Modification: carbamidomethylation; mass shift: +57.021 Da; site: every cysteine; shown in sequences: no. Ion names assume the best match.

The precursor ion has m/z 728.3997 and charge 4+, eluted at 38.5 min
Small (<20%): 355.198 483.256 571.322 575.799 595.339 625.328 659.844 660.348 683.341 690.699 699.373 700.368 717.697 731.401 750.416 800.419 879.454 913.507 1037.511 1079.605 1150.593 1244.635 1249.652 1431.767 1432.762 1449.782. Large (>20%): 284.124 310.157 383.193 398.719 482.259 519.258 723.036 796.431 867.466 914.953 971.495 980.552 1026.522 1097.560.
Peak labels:
- y5, 571.322
- y6, 699.373
- y7, 796.431
- y7++, 398.719
- y8, 867.466
- y9, 980.552
- y10, 1079.605
- y14++, 731.401
- b4, 355.198
- b5, 483.256
- b7, 683.341
- b8, 1037.511
- b8++, 519.258
- b9, 1150.593
- b9++, 575.799
- b10, 1249.652
- b10++, 625.328
- b12, 1449.782
- y9-NH3++, 482.259
- b11-H2O++, 659.844
- b11-NH3++, 660.348
- b12-H2O, 1431.767
- b12-NH3, 1432.762
- b14-H2O++, 800.419
- int PAD, 284.124
- int PADV, 383.193
Proposed peptide: SPAVQAEK[+226.0776]LVSIPADVVLAPQVEAPR (confidence 85%)
Explained intensity: 69%
Protein match: Phosphoribosyl transferase (HNV28_31810, A0A7Y4IP55)
Location: 40-65
Species: Myxococcus xanthus
Residues whose order the peaks leave open: S1-V4, A6-E7, S11-I12, P13-V16, V22-R26

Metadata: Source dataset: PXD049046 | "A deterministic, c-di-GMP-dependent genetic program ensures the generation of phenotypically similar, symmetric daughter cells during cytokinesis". In terms of species, the sample is from Myxococcus xanthus. Conditions of this sample: material: cells; treatment: biotin 100 µM and cephalexin 35 µg/ml; time: 4 h; medium: 1% CTT liquid medium; extract: streptavidin enrichment of biotinylated proteins, on-bead tryptic digest. Digestion: trypsin. Acquisition: HCD on Orbitrap Exploris 480.